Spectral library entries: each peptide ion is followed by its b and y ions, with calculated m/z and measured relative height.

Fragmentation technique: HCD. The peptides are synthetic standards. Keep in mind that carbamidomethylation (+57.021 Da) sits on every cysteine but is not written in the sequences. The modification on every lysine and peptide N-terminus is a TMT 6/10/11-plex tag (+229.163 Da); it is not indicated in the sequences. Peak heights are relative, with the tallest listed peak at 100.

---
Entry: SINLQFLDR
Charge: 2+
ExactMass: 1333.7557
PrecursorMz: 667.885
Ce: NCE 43
peakList:
  175.119: 100  # y1
  290.146: 10  # y2
  317.202: 38  # b1
  403.230: 4  # y3
  430.286: 23  # b2
  544.329: 75  # b3
  550.298: 9  # y4
  657.413: 29  # b4
  678.357: 7  # y5
  785.472: 35  # b5
  791.441: 7  # y6
  905.484: 8  # y7
  932.540: 8  # b6
  1018.568: 7  # y8
  1160.651: 9  # b8

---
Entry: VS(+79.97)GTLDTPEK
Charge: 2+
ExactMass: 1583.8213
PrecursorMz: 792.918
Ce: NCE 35
peakList:
  329.239: 46  # b1
  376.276: 67  # y1
  496.237: 8  # b2
  505.318: 5  # y2
  602.371: 93  # y3
  703.419: 100  # y4
  818.446: 21  # y5
  882.417: 13  # b6
  931.530: 9  # y6
  1032.578: 6  # y7
  1089.599: 22  # y8

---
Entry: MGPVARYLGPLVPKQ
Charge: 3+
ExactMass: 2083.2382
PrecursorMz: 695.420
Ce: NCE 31
peakList:
  147.076: 5  # y1
  301.197: 10  # y3²⁺
  361.211: 20  # b1
  418.232: 13  # b2
  421.249: 18  # b6²⁺
  455.800: 6  # y6²⁺
  502.781: 4  # b7²⁺
  504.334: 4  # y2
  559.323: 6  # b8²⁺
  587.834: 6  # b9²⁺
  601.387: 100  # y3
  614.353: 9  # b4
  636.360: 3  # b10²⁺
  685.390: 6  # b5
  692.902: 22  # b11²⁺
  700.456: 13  # y4
  735.953: 3  # y11²⁺
  742.436: 35  # b12²⁺
  813.540: 2  # y5
  834.014: 5  # y13²⁺
  862.525: 13  # y14²⁺
  910.592: 6  # y6
  967.614: 9  # y7
  1243.761: 2  # y9
  1483.866: 5  # b12

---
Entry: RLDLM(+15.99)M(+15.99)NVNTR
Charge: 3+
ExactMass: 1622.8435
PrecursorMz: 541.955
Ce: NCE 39
peakList:
  175.119: 14  # y1
  193.639: 4  # b1²⁺
  250.181: 1  # b2²⁺
  276.167: 4  # y2
  307.695: 100  # b3²⁺
  364.237: 7  # b4²⁺
  386.271: 2  # b1
  390.210: 10  # y3
  437.755: 4  # b5²⁺
  489.278: 10  # y4
  511.272: 2  # b6²⁺
  568.294: 3  # b7²⁺
  603.321: 15  # y5
  614.382: 4  # b3
  617.828: 1  # b8²⁺
  727.466: 1  # b4
  750.356: 2  # y6

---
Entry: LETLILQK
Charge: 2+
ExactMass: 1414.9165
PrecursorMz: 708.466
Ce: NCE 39
peakList:
  343.254: 51  # b1
  376.276: 67  # y1
  472.297: 62  # b2
  504.334: 59  # y2
  573.345: 56  # b3
  617.418: 80  # y3
  686.429: 100  # b4
  730.502: 40  # y4
  799.513: 82  # b5
  843.586: 19  # y5
  912.597: 32  # b6
  944.634: 23  # y6
  1040.655: 10  # b7
  1073.677: 21  # y7

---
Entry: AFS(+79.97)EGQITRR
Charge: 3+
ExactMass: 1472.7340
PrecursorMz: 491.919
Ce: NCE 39
peakList:
  166.114: 4  # y2²⁺
  175.119: 100  # y1
  216.638: 5  # y3²⁺
  273.180: 11  # y4²⁺
  301.207: 41  # b1
  331.220: 3  # y2
  337.209: 7  # y5²⁺
  365.720: 84  # y6²⁺
  430.241: 9  # y7²⁺
  432.268: 15  # y3
  448.276: 28  # b2
  545.352: 7  # y4
  673.410: 1  # y5
  730.432: 2  # y6

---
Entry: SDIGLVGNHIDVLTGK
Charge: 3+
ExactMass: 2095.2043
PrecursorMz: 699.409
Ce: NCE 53
peakList:
  317.202: 15  # b1
  376.276: 11  # y1
  432.229: 100  # b2
  433.297: 18  # y2
  534.345: 15  # y3
  545.313: 20  # b3
  602.335: 79  # b4
  647.429: 6  # y4
  715.419: 40  # b5
  746.497: 2  # y5
  814.487: 9  # b6
  861.524: 2  # y6
  871.509: 8  # b7
  985.552: 7  # b8

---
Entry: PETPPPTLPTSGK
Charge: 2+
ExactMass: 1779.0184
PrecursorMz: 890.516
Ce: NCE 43
peakList:
  327.223: 3  # b1
  376.276: 31  # y1
  433.297: 19  # y2
  456.266: 100  # b2
  520.329: 22  # y3
  557.313: 45  # b3
  563.837: 9  # y9²⁺
  612.363: 2  # y10²⁺
  621.377: 8  # y4
  654.366: 4  # b4
  718.430: 87  # y5
  831.514: 9  # y6
  932.561: 3  # y7
  1029.614: 13  # y8
  1126.667: 13  # y9
  1223.720: 6  # y10

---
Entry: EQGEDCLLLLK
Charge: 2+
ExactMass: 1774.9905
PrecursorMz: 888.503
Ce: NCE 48
peakList:
  359.213: 100  # b1
  376.276: 50  # y1
  487.271: 35  # b2
  489.360: 21  # y2
  544.293: 18  # b3
  602.444: 9  # y3
  673.335: 19  # b4
  715.528: 4  # y4
  788.362: 66  # b5
  948.393: 31  # b6
  1061.477: 10  # b7
  1174.561: 4  # b8

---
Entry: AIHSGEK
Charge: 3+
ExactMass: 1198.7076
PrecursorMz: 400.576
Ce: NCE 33
peakList:
  276.179: 37  # b3²⁺
  281.674: 1  # y3²⁺
  301.207: 26  # b1
  319.695: 15  # b4²⁺
  348.206: 5  # b5²⁺
  376.276: 30  # y1
  393.719: 5  # y5²⁺
  412.727: 7  # b6²⁺
  414.291: 100  # b2
  505.318: 17  # y2
  551.350: 10  # b3
  562.340: 43  # y3
  649.372: 48  # y4

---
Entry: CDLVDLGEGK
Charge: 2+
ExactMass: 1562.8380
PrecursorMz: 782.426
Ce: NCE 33
peakList:
  376.276: 17  # y1
  390.201: 26  # b1
  433.297: 63  # y2
  505.228: 99  # b2
  562.340: 11  # y3
  618.312: 41  # b3
  619.361: 44  # y4
  717.380: 38  # b4
  732.445: 100  # y5
  832.407: 98  # b5
  847.472: 37  # y6
  945.491: 17  # b6
  946.541: 19  # y7
  1002.513: 6  # b7
  1059.625: 22  # y8
  1131.555: 13  # b8
  1174.652: 7  # y9
  1188.577: 3  # b9

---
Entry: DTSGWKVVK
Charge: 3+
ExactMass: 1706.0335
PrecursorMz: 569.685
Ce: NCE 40
peakList:
  345.197: 64  # b1
  376.276: 100  # y1
  446.245: 21  # b2
  466.339: 16  # y4²⁺
  475.344: 66  # y2
  533.277: 19  # b3
  559.379: 12  # y5²⁺
  567.321: 62  # b6²⁺
  574.413: 55  # y3
  587.889: 22  # y6²⁺
  590.298: 34  # b4
  616.856: 39  # b7²⁺
  631.405: 21  # y7²⁺
  666.390: 28  # b8²⁺
  681.929: 52  # y8²⁺
  931.670: 7  # y4
  1133.635: 6  # b6
  1232.704: 2  # b7
  1261.803: 2  # y7
  1331.772: 2  # b8